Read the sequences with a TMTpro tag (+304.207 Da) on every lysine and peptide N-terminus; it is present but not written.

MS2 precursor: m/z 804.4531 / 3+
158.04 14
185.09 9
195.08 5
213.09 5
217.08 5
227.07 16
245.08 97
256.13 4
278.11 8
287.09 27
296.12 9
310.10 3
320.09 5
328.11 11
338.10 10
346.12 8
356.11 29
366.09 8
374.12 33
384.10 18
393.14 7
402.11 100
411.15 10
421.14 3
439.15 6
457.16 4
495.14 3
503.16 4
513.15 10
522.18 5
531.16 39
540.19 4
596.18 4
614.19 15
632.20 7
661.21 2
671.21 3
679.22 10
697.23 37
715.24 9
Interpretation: QDLDDNFISLEPLRK
Estimated confidence: 0.60
Fragment assignments: none

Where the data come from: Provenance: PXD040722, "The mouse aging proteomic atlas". The sample is from Mus musculus. Sample details: strain: C57BL/6J; genotype: wild type; mixed in run: ages 6, 15, 24 and 30 months. The digestion used trypsin. These spectra were measured on Orbitrap Fusion Lumos.